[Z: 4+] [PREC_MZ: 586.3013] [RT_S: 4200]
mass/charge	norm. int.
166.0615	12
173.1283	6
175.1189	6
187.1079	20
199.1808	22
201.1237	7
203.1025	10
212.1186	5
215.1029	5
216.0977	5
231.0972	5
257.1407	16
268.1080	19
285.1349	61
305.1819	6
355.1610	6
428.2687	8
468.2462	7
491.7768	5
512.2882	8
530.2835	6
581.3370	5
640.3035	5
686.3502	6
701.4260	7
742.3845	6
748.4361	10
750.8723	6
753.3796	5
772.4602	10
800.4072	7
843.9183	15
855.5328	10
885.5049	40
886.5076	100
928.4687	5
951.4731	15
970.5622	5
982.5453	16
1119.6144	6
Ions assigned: 175.1189 [y1 +R]; 748.4361 [y6]; 885.5049 [y7 +H]; 982.5453 [y8 +P]; 491.7768 [y8²⁺]; 1119.6144 [y9 +H]; 686.3502 [y11²⁺ +HD]; 750.8723 [y12²⁺ +E]; 800.4072 [y13²⁺ +V]; 843.9183 [y14²⁺ +S]; 951.4731 [y16²⁺ +SQ]; 199.1808 [a2]
Peptide: IIDVSQSVEHDHPHALEFLR 0.99
Molecular formula: C104H160N30O32; Taxon: Homo sapiens; Observed mass: 2341.176 Da

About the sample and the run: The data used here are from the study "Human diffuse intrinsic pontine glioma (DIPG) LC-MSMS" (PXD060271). The sample was prepared from Homo sapiens. Sample details: material: cells; extract: anti-Flag immunoprecipitation. Proteins were proteolysed with trypsin. Instrument used: Q Exactive HF. Fragmentation used: HCD.